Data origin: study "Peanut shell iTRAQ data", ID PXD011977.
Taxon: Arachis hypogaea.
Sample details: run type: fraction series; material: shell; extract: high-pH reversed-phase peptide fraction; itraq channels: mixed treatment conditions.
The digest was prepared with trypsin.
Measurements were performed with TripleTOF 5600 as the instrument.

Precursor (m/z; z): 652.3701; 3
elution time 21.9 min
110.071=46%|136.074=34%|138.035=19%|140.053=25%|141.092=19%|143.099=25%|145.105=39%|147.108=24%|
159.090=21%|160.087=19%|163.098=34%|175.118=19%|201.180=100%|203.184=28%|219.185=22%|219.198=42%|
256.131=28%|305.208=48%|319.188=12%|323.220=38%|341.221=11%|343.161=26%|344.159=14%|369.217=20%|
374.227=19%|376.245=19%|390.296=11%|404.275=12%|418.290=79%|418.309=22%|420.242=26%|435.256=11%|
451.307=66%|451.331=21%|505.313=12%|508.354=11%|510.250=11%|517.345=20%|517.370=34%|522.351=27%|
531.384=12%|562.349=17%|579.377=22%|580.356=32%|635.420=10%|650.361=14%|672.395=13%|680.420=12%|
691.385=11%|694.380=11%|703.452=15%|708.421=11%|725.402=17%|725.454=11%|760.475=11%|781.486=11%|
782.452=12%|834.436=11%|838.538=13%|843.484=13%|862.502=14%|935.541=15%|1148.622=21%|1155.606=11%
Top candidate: [iTRAQ8plex]-LVWGTTGEVQEK[iTRAQ8plex] [0.99]
Modifications: an iTRAQ 8-plex tag on the N-terminus and an iTRAQ 8-plex tag on K12
Share of listed intensity explained: 18%
Bond coverage: 7 of 11
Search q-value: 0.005
Measured neutral mass: 1954.088 Da
Stretches of unproven order: T5-E8, E11-K12
Peaks accounted for:
110.071=46% <unknown>|136.074=34% <unknown>|138.035=19% <unknown>|140.053=25% <unknown>|141.092=19% <unknown>|143.099=25% <unknown>|145.105=39% <unknown>|147.108=24% <unknown>|
159.090=21% <Imm-W>|160.087=19% <unknown>|163.098=34% <unknown>|175.118=19% <unknown>|201.180=100% <unknown>|203.184=28% <unknown>|219.185=22% <unknown>|219.198=42% <unknown>|
256.131=28% <unknown>|305.208=48% <unknown>|319.188=12% <unknown>|323.220=38% <unknown>|341.221=11% <unknown>|343.161=26% <unknown>|344.159=14% <unknown>|369.217=20% <unknown>|
374.227=19% <unknown>|376.245=19% <unknown>|390.296=11% <a(1)>|404.275=12% <unknown>|418.290=79% <b(1)>|418.309=22% <unknown>|420.242=26% <unknown>|435.256=11% <unknown>|
451.307=66% <unknown>|451.331=21% <unknown>|505.313=12% <unknown>|508.354=11% <unknown>|510.250=11% <unknown>|517.345=20% <unknown>|517.370=34% <b(2)>|522.351=27% <unknown>|
531.384=12% <unknown>|562.349=17% <y(2)-18>|579.377=22% <unknown>|580.356=32% <y(2)>|635.420=10% <unknown>|650.361=14% <unknown>|672.395=13% <unknown>|680.420=12% <unknown>|
691.385=11% <y(3)-17>|694.380=11% <unknown>|703.452=15% <b(3)>|708.421=11% <y(3)>|725.402=17% <unknown>|725.454=11% <unknown>|760.475=11% <b(4)>|781.486=11% <unknown>|
782.452=12% <unknown>|834.436=11% <unknown>|838.538=13% <unknown>|843.484=13% <unknown>|862.502=14% <unknown>|935.541=15% <unknown>|1148.622=21% <b(8)>|1155.606=11% <unknown>